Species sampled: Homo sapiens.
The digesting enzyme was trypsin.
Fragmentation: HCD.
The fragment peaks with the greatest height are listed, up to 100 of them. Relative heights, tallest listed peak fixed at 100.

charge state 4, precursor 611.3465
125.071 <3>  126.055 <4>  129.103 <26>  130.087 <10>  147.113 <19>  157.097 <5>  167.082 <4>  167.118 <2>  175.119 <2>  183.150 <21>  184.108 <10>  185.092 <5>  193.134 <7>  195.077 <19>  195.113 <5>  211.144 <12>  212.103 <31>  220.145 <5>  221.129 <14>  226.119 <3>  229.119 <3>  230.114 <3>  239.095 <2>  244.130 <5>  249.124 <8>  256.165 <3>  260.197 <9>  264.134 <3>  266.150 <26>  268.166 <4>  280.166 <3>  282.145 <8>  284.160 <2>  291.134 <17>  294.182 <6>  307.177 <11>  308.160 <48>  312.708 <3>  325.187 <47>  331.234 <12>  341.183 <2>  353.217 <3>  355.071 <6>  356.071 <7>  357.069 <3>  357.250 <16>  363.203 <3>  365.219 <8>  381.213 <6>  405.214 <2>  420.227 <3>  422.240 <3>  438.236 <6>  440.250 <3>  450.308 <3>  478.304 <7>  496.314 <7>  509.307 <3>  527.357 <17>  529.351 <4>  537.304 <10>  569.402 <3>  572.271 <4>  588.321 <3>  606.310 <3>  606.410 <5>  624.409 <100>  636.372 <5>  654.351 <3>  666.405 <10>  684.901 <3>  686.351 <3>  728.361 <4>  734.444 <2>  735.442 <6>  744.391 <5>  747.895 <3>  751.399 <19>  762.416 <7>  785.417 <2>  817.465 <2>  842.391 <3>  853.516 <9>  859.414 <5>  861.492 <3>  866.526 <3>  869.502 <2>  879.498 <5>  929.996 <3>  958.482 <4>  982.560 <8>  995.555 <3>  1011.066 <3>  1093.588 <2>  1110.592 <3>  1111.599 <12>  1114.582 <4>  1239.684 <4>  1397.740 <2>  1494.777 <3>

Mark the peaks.
* 129.103 = y1-H2O
* 130.087 = y1-NH3
* 147.113 = y1
* 157.097 = VG internal
* 167.082 = PS-H2O internal
* 167.118 = PP-CO internal
* 183.150 = PL-CO internal
* 184.108 = a2
* 185.092 = PS internal
* 195.077 = b2-NH3
* 195.113 = PP internal
* 211.144 = PL internal
* 212.103 = b2
* 226.119 = QP internal
* 230.114 = TQ internal
* 244.130 = DK internal
* 256.165 = VGV internal
* 260.197 = y2
* 264.134 = PPS-H2O internal
* 266.150 = PSV-H2O internal
* 268.166 = PVA internal
* 282.145 = PPS internal
* 284.160 = PSV internal
* 294.182 = PPV internal
* 307.177 = b3-H2O
* 308.160 = b3-NH3
* 312.708 = y6 2+
* 325.187 = b3
* 331.234 = y3
* 341.183 = PSVG internal
* 365.219 = PPVA internal
* 381.213 = PPSV internal
* 405.214 = b4-NH3
* 422.240 = b4
* 438.236 = PPSVG internal
* 440.250 = PSVGV internal
* 478.304 = PPVAL internal
* 527.357 = y5
* 537.304 = PPSVGV internal
* 588.321 = b6-H2O
* 624.409 = y6
* 735.442 = y7-NH3
* 762.416 = b8
* 853.516 = y8
* 861.492 = b9
* 982.560 = y9
* 1011.066 = y19 2+
* 1093.588 = y10-H2O
* 1111.599 = y10

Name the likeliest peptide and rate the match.
NPLPPSVGVVDKKEETQPPVALK
Probability: 0.99
Competing matches: n/a

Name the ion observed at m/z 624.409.
The ion y6 gives the peak at m/z 624.409; it corresponds to the last 6 residues (PPVALK), charge 1+.